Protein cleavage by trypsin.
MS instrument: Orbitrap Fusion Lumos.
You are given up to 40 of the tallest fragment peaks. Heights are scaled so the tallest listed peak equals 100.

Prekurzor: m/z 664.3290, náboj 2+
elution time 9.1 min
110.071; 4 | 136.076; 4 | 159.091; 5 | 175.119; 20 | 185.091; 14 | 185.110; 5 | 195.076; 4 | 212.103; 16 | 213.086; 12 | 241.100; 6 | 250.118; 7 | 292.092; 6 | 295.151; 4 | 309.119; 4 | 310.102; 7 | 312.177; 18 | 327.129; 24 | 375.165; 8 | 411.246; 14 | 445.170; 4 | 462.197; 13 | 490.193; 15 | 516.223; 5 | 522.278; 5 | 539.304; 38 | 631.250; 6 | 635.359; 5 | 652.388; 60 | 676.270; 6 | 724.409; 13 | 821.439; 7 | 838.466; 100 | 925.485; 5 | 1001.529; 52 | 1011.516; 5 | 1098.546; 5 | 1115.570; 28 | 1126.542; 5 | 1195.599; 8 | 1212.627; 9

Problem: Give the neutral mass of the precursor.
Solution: The value is 1326.643 Da, the product of (m/z − 1.00728) and 2.

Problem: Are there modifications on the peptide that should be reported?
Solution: No.

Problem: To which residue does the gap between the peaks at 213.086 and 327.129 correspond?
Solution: Here the gap is 114.043, a match for asparagine (N) with its residue mass of 114.043.

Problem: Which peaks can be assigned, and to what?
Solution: 175.119 y1 | 312.177 y2 | 411.246 y3 | 539.304 y4 | 652.388 y5 | 838.466 y6 | 1001.529 y7 | 1115.570 y8 | 1212.627 y9 | 213.086 b2 | 327.129 b3 | 490.193 b4 | 676.270 b5 | 295.151 y2-17 | 522.278 y4-17 | 635.359 y5-17 | 821.439 y6-17 | 1098.546 y8-17 | 1195.599 y9-17 | 195.076 b2-18 | 309.119 b3-18 | 310.102 b3-17 | 185.091 a2 | 462.197 a4 | 212.103 internal-PN | 375.165 internal-PNY | 110.071 imm H | 136.076 imm Y | 159.091 imm W

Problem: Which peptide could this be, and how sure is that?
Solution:
1. DPNYWIQVHR (99%)

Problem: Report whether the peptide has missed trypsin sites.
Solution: None were missed.

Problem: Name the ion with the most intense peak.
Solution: The ion y6 accounts for m/z 838.466: the last 6 residues (WIQVHR), charge 1+.

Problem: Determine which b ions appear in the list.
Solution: b2, b3, b4 and b5.

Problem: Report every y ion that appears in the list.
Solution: y1, y2, y3, y4, y5, y6, y7, y8 and y9.